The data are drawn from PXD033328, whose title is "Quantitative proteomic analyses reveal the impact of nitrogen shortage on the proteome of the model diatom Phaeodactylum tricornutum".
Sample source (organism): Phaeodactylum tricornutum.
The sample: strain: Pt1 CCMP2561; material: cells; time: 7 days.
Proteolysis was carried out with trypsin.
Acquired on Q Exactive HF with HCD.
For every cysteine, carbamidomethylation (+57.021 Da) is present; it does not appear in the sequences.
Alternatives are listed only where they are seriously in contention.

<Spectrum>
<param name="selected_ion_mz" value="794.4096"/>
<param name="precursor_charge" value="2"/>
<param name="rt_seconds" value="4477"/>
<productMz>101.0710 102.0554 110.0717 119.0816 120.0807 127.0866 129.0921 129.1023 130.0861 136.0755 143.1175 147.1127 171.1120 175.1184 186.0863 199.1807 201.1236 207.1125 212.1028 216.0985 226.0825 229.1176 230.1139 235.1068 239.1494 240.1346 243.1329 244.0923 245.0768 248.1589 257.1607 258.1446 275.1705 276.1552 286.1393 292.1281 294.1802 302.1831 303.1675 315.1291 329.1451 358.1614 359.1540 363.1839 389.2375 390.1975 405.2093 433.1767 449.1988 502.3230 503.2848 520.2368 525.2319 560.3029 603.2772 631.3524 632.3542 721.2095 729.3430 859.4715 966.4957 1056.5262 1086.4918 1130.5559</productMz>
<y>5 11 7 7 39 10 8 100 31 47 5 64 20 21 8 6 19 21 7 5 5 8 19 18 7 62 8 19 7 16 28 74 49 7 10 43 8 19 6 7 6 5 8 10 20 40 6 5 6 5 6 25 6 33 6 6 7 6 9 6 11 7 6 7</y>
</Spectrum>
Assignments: 147.1127 [y1 +K]; 276.1552 [y2 +E]; 389.2375 [y3 +I]; 502.3230 [y4 +I]; 859.4715 [y7 +IED]; 729.3430 [b6]; 1086.4918 [b9 +IED]; 129.1023 [y1-H2O]; 130.0861 [y1-NH3]; 258.1446 [y2-H2O]; 329.1451 [int NDV]; 358.1614 [int IED]; 102.0554 [imm(E)]
Possible identities: {"[Acetyl]-TEKNDVIEDIIEK": 0.90}
Molecular formula: C68H114N16O27
Monoisotopic mass: 1586.8039 Da
Mass error: +0.4 ppm
Intensity explained: 31%
Bond coverage: 5 of 12
Precursor neutral mass: 1586.805 Da
Order not shown by the fragments: T1-V6, I7-D9